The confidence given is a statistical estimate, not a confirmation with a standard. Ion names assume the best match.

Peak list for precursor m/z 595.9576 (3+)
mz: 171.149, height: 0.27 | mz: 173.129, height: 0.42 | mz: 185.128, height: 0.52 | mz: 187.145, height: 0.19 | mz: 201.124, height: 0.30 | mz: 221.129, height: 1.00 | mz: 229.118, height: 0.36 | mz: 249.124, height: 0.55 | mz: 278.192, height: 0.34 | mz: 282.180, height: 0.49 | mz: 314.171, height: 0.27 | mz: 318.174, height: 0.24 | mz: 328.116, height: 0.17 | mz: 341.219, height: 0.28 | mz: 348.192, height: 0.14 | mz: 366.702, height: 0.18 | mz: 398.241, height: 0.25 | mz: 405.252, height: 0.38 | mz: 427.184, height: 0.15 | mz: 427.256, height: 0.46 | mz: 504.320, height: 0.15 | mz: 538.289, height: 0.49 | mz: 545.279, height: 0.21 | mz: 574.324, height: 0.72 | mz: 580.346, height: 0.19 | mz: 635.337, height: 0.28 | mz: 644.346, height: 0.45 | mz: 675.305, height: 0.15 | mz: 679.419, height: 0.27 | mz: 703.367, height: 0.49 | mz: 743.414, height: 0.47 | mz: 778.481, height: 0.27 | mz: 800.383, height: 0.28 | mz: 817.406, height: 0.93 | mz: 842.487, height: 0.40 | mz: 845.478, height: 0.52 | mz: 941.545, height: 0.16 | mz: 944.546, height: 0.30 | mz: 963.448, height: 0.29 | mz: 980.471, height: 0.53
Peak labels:
internal SI-CO 173.129
y1 185.128
internal SI 201.124
a2 221.129
internal VE 229.118
b2 249.124
y2 314.171
b3 348.192
y3 427.256
y4 574.324
b6-H2O 675.305
y5 703.367
y6-NH3 800.383
y6 817.406
y7-NH3 963.448
y7 980.471
Likeliest peptide: TFVEESIYNEFLER(+10) 0.99
Modified residues: a heavy SILAC label on R14
Elemental formula: C75[13C]6H118N14[15N]4O27
Calculated monoisotopic mass: 1784.8496 Da
Precursor error: +0.7 ppm
Intensity explained: 51%
Backbone bonds with an ion: 9 of 13
Source protein: Aldehyde dehydrogenase X, mitochondrial (ALDH1B1, P30837)
Protein's organism: Homo sapiens
Observed mass: 1784.851 Da
Order not fixed by the main ion series: T1-F2, E4-I7

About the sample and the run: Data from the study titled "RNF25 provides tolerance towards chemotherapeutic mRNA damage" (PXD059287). Sample organism: Homo sapiens. Sample details: strain: HAP1; material: cells; dose: 5 µM; time: 4 hours; extract: diGly (ubiquitin remnant) peptide enrichment. Proteins were subjected to digestion with trypsin. Instrument and fragmentation method: Q Exactive Plus, HCD.